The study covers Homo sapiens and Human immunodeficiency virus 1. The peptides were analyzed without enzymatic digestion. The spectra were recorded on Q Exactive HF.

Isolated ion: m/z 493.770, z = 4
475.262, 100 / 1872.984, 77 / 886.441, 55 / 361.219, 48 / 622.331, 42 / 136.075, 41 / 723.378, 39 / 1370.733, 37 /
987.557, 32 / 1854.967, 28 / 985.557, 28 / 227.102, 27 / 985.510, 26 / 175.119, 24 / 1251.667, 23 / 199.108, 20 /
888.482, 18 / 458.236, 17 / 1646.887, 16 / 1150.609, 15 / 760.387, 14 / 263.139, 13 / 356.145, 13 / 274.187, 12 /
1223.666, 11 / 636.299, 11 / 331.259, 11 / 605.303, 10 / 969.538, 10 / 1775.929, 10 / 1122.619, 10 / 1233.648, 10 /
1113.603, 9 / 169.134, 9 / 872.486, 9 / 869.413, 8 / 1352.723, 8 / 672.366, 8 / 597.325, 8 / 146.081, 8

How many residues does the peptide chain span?
Residue count: 16.

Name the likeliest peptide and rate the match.
#1 VPEEKLYKVYTFNSVR | 95%
#2 IPEDKLYKVYTFNSVR | 5%
The fragments do not clearly separate these candidates.

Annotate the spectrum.
m/z 475.26: y4
m/z 1872.98: y15
m/z 886.44: y7
m/z 361.22: y3
m/z 622.33: y5
m/z 136.08: imm. Y
m/z 723.38: y6
m/z 987.56: b8
m/z 1854.97: y15-H2O
m/z 227.10: internal-PE
m/z 985.51: y8
m/z 175.12: y1
m/z 199.11: internal-PE-CO
m/z 458.24: y4-NH3
m/z 1646.89: y13
m/z 760.39: internal-PEEKLY
m/z 263.14: internal-VY
m/z 356.15: internal-PEE
m/z 274.19: y2
m/z 605.30: y5-NH3
m/z 969.54: b8-H2O
m/z 1775.93: y14
m/z 1113.60: y9
m/z 169.13: a2
m/z 869.41: y7-NH3
m/z 597.33: internal-PEEKL

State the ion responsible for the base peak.
The signal at m/z 475.262 corresponds to y4, namely the last 4 residues (NSVR), charge 1+.